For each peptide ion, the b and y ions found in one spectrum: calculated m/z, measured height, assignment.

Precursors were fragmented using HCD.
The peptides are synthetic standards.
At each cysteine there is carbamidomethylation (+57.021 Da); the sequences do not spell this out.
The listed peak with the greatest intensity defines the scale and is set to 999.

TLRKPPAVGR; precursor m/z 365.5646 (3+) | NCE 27
175.119,100 (y1)
215.139,50 (b2)
232.140,150 (y2)
250.153,130 (y5^2)
298.679,290 (y6^2)
298.698,310 (b5^2)
331.209,440 (y3)
347.224,120 (b6^2)
362.727,20 (y7^2)
371.240,90 (b3)
382.742,120 (b7^2)
402.246,659 (y4)
440.777,150 (y8^2)
497.319,160 (y9^2)
499.299,999 (y5)
724.446,20 (y7)

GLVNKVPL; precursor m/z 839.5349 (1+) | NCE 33
171.113,90 (b2)
229.155,60 (y2)
270.181,180 (b3)
384.224,150 (b4)
456.318,10 (y4)
512.319,170 (b5)
611.388,999 (b6)

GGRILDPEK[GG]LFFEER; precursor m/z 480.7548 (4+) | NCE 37
115.050,40 (b2)
175.119,320 (y1)
271.151,330 (b3)
290.640,40 (y4^2)
304.162,400 (y2)
306.677,20 (b6^2)
355.203,30 (b7^2)
384.235,210 (b4)
433.204,559 (y3)
497.319,280 (b5)
540.793,30 (b9^2)
541.785,10 (y7^2)
580.273,709 (y4)
597.336,10 (b10^2)
612.346,999 (b6)
654.833,90 (y9^2)
709.399,30 (b7)
727.341,480 (y5)
838.442,100 (b8)
840.425,320 (y6)
1080.580,20 (b9)
1082.563,110 (y7)
1211.605,60 (y8)